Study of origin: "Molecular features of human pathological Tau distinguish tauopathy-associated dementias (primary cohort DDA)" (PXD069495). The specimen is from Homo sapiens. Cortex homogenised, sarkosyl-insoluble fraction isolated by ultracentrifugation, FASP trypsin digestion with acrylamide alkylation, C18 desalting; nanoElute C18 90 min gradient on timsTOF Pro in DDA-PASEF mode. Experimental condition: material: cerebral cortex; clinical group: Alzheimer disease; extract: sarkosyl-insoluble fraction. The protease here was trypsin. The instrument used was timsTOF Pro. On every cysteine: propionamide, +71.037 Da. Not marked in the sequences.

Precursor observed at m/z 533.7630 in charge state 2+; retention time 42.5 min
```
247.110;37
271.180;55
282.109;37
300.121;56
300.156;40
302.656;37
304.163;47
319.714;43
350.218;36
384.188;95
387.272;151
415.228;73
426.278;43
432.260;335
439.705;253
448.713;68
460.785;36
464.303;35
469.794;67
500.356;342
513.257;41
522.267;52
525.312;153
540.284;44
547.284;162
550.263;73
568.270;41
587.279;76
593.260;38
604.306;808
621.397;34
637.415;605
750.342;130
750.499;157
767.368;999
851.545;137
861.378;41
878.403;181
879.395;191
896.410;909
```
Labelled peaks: 304.163 y2+ +ER; 432.260 y3+ +K; 547.284 y4+ +D; 604.306 y5+ +G; 302.656 y5++; 767.368 y6+ +Y; 384.188 y6++; 896.410 y7+ +E; 448.713 y7++; 300.156 b3+ +GIE; 415.228 y3-NH3+; 587.279 y5-NH3+; 750.342 y6-NH3+; 878.403 y7-H2O+; 879.395 y7-NH3+; 439.705 y7-H2O++
Candidates:
* GIEYGDKER (0.99)
Modifications: none | Monoisotopic mass: 1065.5091 Da | Explained intensity: 65% | Bond coverage: 6 of 8 | From protein: Guanine nucleotide-binding protein G(o) subunit alpha (GNAO1, P09471) | Position in protein: 92-100 | Protein's organism: Homo sapiens | Peptide ends: one end was not made by the enzyme